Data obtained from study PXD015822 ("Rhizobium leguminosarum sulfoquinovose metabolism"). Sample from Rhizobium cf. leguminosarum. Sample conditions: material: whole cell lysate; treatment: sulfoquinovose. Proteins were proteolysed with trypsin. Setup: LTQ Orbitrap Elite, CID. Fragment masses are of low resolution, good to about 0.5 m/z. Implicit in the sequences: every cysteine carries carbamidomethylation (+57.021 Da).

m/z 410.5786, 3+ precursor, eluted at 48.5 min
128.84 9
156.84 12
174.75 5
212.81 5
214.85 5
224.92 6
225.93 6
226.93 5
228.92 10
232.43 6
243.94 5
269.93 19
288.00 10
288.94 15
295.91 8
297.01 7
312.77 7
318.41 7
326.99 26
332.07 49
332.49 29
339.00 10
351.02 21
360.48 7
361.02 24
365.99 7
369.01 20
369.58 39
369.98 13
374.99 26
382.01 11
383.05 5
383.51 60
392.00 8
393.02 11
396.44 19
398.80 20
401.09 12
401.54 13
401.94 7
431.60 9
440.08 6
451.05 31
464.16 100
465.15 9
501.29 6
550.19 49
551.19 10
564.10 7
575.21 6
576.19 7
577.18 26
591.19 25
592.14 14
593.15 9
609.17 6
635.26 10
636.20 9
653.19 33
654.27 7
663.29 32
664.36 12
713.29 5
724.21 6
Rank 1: KPLANEILFGK
Estimated probability: 90%
Precursor error: -3.2 ppm; Intensity explained: 33%; Precursor neutral mass: 1228.714 Da
Ions assigned: {"351.02": "y3", "464.16": "y4", "577.18": "y5", "288.94": "y5(2+)", "225.93": "b2", "339.00": "b3", "653.19": "b6", "326.99": "b6(2+)", "383.51": "b7(2+)", "440.08": "b8(2+)", "393.02": "b4-NH3", "635.26": "b6-H2O", "465.15": "y4 iso1", "654.27": "b6 iso1"}